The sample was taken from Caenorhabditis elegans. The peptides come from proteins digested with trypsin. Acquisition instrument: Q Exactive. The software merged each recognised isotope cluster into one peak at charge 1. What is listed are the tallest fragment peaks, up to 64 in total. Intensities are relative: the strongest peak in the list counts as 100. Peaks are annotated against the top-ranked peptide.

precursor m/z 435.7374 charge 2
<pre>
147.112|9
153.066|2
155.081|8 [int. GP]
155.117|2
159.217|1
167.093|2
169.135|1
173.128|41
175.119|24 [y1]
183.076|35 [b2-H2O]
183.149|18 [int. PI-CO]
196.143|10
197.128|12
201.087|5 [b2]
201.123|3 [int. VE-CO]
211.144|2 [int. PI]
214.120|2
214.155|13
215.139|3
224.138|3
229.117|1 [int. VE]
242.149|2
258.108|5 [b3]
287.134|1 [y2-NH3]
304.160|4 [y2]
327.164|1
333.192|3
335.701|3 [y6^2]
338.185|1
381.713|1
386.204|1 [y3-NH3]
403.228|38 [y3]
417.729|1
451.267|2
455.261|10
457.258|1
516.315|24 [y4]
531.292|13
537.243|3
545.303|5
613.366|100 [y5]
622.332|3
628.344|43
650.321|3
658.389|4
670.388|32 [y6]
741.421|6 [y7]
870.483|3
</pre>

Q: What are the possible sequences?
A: (ac)-SAGPIVER, very strong, 99%

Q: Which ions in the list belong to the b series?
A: b2 and b3.